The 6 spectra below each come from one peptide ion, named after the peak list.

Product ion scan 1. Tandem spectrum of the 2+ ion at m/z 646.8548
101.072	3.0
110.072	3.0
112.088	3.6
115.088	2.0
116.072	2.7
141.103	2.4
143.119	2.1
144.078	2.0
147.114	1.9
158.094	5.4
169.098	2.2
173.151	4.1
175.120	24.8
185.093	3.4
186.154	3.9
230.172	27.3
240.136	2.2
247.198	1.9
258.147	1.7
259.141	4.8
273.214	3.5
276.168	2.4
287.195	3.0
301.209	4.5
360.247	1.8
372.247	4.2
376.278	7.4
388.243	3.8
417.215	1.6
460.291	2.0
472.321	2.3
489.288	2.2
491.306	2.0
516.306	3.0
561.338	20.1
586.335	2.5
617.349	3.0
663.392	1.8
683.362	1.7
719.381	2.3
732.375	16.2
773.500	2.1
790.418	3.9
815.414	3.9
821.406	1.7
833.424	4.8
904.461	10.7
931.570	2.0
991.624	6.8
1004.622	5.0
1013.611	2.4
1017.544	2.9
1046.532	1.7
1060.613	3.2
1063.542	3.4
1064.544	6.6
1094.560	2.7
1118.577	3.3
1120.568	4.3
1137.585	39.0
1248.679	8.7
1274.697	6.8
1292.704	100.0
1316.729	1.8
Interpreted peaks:
ion	m/z
y1	175.120
y2	276.168
y4	460.291
y5	561.338
b1	287.195
b2	388.243
b3	489.288
b4	617.349
b5	732.375
b6	833.424
b7	904.461
b8	1017.544
y1-NH3	158.094
y2-NH3	259.141
b6-H2O	815.414
a2	360.247
p	1292.704
imm(Q)	101.072
imm(R-NH3)	112.088
intact tag	230.172
Sequence: [TMT6plex]-GTTQDTALTR, probability 99%
Monoisotopic mass: 1291.6935 Da
Precursor mass error: +1.2 ppm
Explained intensity: 58%
Bond coverage: 9 of 9
Source protein: ABC-type transporter, periplasmic component: PAAT family (H16_B1807, Q0K085)
Order taken from the database: none

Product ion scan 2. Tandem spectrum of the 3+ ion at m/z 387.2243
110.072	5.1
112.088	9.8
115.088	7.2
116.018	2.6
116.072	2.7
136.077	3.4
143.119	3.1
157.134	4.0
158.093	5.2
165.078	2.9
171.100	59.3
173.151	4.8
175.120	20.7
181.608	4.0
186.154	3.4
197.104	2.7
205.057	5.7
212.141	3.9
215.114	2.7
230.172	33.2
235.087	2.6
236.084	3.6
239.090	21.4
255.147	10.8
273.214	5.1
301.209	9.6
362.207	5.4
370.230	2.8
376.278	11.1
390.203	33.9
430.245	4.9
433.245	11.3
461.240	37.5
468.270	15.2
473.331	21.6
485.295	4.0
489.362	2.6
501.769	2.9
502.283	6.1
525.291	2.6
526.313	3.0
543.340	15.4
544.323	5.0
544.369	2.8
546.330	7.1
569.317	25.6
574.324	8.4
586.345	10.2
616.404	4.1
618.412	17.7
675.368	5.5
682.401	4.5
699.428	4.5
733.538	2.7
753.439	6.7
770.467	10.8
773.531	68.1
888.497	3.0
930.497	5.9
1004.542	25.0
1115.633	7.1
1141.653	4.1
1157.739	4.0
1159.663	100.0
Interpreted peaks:
ion	m/z
y1	175.120
y4	485.295
y5	586.345
y6	699.428
y7	770.467
b1	390.203
b2	461.240
b3	574.324
b4	675.368
b6	888.497
y1-NH3	158.093
y2-NH3	255.147
y4-NH3	468.270
y5-NH3	569.317
y6-NH3	682.401
y7-NH3	753.439
a1	362.207
a2	433.245
a3	546.330
p	1159.663
imm(R-NH3)	112.088
intact tag	230.172
Sequence: [TMT6plex]-C[Carbamidomethyl]AITGRPR, probability 99%
Monoisotopic mass: 1158.6495 Da
Precursor mass error: +1.4 ppm
Explained intensity: 50%
Bond coverage: 6 of 7
Source protein: Small ribosomal subunit protein uS14 (rpsN, Q0K632)
Order taken from the database: G5-R6

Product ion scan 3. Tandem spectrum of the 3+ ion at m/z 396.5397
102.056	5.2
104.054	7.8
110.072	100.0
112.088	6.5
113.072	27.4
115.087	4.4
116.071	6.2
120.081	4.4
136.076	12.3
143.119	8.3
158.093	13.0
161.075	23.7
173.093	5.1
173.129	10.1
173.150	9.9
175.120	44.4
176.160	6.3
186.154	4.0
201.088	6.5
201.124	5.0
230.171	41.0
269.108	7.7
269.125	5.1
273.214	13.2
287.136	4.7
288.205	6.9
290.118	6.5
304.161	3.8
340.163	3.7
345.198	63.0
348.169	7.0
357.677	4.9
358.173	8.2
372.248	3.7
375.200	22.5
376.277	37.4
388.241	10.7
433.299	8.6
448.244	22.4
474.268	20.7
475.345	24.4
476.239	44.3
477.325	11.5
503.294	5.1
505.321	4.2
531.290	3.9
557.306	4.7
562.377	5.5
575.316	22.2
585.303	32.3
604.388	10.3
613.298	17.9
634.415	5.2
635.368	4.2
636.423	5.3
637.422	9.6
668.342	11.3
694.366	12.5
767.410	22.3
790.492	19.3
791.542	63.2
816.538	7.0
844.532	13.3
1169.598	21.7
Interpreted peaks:
ion	m/z
y1	175.120
y2	304.161
y3	375.200
y4	474.268
y5	575.316
b1	345.198
b2	476.239
b3	613.298
b4^2+	357.677
y1-NH3	158.093
y2-NH3	287.136
y3-NH3	358.173
y5-H2O	557.306
y6-H2O	694.366
a2	448.244
a3	585.303
int. AE-CO	173.093
int. TV-CO	173.129
int. AE	201.088
int. TV	201.124
int. MH	269.108
imm(E)	102.056
imm(M)	104.054
imm(H)	110.072
imm(R-NH3)	112.088
intact tag	230.171
Sequence: [TMT6plex]-DMHTVAER, probability 99%
Monoisotopic mass: 1186.5967 Da
Precursor mass error: +0.4 ppm
Explained intensity: 54%
Bond coverage: 7 of 7
Source protein: Tryptophan synthase beta chain (trpB, Q0K8H5)
Order taken from the database: none

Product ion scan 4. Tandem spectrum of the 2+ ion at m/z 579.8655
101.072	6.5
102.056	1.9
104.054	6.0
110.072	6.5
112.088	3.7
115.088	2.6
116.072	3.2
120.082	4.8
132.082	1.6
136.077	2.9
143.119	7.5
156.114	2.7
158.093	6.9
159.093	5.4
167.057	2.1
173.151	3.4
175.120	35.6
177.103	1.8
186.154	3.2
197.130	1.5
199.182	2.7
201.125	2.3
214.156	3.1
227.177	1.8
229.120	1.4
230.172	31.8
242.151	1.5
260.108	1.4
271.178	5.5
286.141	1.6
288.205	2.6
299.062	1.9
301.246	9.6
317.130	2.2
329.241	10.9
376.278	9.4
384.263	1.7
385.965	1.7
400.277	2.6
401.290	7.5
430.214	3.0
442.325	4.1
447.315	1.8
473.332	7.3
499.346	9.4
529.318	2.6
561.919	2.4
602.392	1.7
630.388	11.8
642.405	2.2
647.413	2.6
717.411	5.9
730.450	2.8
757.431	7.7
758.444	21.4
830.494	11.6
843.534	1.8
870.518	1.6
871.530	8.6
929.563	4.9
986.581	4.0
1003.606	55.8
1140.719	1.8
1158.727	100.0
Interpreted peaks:
ion	m/z
y1	175.120
y2	288.205
y3	401.290
y6	717.411
y7	830.494
b1	329.241
b2	442.325
b3	499.346
b4	630.388
b5	758.444
b6	871.530
y1-NH3	158.093
y2-NH3	271.178
y3-NH3	384.263
a1	301.246
a4	602.392
a5	730.450
a6	843.534
p	1158.727
int. GMQ	317.130
int. LGMQ	430.214
imm(Q)	101.072
imm(M)	104.054
imm(R-NH3)	112.088
intact tag	230.172
Sequence: [TMT6plex]-VLGMQLLR, probability 99%
Monoisotopic mass: 1157.7157 Da
Precursor mass error: +0.6 ppm
Explained intensity: 64%
Bond coverage: 7 of 7
Source protein: Lactoylglutathione lyase (gloA1, Q0KEA4)
Order taken from the database: none

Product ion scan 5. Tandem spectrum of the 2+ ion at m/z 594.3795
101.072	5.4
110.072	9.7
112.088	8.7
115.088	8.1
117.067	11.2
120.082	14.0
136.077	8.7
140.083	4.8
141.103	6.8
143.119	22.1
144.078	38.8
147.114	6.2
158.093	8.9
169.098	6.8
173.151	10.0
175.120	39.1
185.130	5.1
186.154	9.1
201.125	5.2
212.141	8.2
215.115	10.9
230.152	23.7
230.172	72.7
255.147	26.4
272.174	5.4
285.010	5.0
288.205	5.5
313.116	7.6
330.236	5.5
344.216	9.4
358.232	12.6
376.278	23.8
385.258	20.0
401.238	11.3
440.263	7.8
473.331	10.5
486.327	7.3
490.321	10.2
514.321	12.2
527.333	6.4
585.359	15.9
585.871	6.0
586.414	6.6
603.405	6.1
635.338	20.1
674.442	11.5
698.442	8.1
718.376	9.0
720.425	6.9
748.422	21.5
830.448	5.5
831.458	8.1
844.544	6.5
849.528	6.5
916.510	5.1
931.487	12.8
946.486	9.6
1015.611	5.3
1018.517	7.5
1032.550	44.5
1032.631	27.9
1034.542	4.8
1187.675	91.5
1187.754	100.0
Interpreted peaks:
ion	m/z
y1	376.278
y2	490.321
y3	603.405
y4	674.442
y6	844.544
b1	344.216
b2	401.238
b3	514.321
b4	585.359
b5	698.442
a3	486.327
p-NH3^2+	585.871
p	1187.754
intact tag	230.172
Sequence: [TMT6plex]-NGIAINK[TMT6plex], probability 90%
Monoisotopic mass: 1186.7440 Da
Precursor mass error: +0.4 ppm
Explained intensity: 31%
Bond coverage: 6 of 6
Order taken from the database: none

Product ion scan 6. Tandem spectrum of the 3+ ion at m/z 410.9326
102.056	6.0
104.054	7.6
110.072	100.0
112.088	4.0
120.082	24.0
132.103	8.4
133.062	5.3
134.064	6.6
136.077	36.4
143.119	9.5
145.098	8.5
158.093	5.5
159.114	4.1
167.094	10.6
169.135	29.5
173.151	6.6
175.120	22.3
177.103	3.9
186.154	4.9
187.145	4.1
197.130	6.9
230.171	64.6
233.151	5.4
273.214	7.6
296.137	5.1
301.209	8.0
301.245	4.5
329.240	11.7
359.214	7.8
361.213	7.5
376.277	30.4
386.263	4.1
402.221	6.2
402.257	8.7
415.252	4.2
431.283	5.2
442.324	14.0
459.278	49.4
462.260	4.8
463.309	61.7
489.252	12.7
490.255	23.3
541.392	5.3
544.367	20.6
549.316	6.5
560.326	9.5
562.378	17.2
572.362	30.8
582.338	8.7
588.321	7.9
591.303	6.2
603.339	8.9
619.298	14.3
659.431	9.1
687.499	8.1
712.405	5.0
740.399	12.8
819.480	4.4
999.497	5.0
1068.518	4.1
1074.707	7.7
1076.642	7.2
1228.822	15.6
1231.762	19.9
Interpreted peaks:
ion	m/z
y1	376.277
y2	463.309
y3	562.378
y4	659.431
b1	301.209
b2	402.257
b3	459.278
b4	572.362
y3-H2O	544.367
a1	273.214
a3	431.283
intact tag	230.171
Sequence: [TMT6plex]-ATGIPVSK[TMT6plex], probability 99%
Monoisotopic mass: 1229.7749 Da
Precursor mass error: +0.9 ppm
Explained intensity: 35%
Bond coverage: 7 of 7
Source protein: Chaperone protein ClpB (clpB1, Q0K9H5)
Order taken from the database: none

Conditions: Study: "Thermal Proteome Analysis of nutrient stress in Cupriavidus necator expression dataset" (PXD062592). The sample was taken from Cupriavidus necator H16. Digestion of the proteins employed trypsin. Data acquired on Q Exactive. Processing: isotope clusters collapsed and converted to charge 1; other peaks left as measured.